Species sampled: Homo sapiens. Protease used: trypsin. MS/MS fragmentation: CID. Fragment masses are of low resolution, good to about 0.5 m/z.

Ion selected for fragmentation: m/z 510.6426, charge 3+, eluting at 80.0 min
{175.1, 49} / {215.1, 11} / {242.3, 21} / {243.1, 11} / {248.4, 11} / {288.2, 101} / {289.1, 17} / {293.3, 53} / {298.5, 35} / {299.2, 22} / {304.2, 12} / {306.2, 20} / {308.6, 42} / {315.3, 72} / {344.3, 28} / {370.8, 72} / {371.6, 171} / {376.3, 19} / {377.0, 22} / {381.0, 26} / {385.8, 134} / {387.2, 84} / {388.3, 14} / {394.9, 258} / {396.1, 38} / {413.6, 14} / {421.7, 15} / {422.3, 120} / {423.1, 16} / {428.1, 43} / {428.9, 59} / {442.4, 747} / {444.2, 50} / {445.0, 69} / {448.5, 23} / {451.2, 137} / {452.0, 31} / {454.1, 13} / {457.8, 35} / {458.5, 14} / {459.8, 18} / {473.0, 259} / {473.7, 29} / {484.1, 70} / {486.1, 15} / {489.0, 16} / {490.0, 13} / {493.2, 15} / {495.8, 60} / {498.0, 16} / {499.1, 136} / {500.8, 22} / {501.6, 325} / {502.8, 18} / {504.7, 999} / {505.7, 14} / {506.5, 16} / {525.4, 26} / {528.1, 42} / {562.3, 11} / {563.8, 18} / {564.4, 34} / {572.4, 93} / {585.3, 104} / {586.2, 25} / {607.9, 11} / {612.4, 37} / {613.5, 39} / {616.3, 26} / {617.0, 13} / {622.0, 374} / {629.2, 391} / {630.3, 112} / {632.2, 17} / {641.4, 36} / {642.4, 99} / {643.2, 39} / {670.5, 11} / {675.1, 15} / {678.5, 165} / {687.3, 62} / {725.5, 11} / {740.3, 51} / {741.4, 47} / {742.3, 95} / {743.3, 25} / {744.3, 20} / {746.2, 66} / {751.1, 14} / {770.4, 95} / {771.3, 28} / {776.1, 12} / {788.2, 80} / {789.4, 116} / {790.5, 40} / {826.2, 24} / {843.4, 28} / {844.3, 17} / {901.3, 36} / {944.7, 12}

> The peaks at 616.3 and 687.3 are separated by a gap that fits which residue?
It works out to 71.0, which fits alanine (A) (residue mass 71.0).

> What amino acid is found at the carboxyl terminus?
R = arginine.

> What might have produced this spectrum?
(tmt)-LLC(cam)ATLQNVLR
Match probability: 0.99

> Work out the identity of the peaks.
175.1  y1
288.2  y2
371.6  y6++
385.8  b5-H2O++
387.2  y3
388.3  y3 iso1
394.9  b5++
422.3  y7++
442.4  b6-H2O++
451.2  b6++
457.8  y8++
501.6  y4
504.7  prec-H2O+++
572.4  b8++
585.3  y10-H2O++
616.3  b3
622.0  b9++
629.2  y5
630.3  y5 iso1
678.5  b10++
687.3  b4
742.3  y6
743.3  y6 iso1
770.4  b5-H2O
771.3  b5-H2O iso1
788.2  b5
843.4  y7
844.3  y7 iso1

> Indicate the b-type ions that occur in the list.
b3, b4, b5, b6, b8, b9 and b10.

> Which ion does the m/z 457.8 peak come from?
m/z 457.8 = y8++; the last 8 residues (ATLQNVLR), charge 2+.